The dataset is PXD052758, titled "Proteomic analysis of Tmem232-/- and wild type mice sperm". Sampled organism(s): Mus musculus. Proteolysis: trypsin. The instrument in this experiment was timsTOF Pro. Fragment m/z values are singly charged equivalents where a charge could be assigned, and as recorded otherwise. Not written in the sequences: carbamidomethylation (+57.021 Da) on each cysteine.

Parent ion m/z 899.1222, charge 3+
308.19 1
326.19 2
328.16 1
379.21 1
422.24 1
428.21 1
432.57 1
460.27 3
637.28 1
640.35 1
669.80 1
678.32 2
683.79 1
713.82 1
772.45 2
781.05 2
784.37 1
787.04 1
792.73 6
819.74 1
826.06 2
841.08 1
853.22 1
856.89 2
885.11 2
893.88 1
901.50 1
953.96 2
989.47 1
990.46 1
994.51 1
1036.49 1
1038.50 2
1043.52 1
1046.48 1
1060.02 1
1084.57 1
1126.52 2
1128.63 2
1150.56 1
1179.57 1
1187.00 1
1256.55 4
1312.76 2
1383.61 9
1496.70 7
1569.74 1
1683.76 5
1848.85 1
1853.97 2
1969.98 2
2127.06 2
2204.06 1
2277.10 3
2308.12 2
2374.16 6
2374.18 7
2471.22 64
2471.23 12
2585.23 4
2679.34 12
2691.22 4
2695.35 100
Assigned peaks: no assignments
Assignment: no confident match